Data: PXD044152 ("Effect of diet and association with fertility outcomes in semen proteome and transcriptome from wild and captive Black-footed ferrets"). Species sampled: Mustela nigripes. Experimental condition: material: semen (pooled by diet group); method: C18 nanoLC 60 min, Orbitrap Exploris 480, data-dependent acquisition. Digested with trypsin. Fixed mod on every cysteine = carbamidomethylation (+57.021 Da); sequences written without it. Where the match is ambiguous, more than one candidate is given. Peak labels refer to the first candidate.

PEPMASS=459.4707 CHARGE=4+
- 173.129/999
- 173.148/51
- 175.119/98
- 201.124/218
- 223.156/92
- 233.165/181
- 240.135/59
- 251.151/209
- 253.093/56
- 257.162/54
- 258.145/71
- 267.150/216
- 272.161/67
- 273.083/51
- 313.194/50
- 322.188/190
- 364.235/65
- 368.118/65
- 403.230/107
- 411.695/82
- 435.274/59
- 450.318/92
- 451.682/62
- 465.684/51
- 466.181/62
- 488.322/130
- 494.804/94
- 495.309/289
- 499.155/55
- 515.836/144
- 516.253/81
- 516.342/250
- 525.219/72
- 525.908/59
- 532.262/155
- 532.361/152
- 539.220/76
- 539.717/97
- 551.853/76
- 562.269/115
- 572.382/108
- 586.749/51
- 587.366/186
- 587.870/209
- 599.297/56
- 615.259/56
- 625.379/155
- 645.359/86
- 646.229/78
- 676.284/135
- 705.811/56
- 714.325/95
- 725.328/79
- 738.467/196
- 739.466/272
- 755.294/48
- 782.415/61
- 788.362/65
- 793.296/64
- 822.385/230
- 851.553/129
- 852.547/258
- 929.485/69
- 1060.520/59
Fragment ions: 403.230 is y(4), 645.359 is y(6), 782.415 is y(7), 929.485 is y(8), 1060.520 is y(9), 599.297 is y(10)^2+, 714.325 is y(12)^2+, 257.162 is y(2)-H2O, 258.145 is y(2)-NH3, 705.811 is y(12)-NH3^2+, 586.749 is b(9)-H2O^2+, 233.165 is a(2)
First choice: IFFDDHMFHIEGAQK (0.90)
Mods: none
Elemental formula: C85H119N21O23S
Calculated monoisotopic mass: 1833.8508 Da
Share of listed intensity explained: 12%
Bond coverage: 7 of 14
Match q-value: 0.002
Specificity: one end was not made by the enzyme
Residues whose order the peaks leave open: I1-F3, I10-E11, G12-K15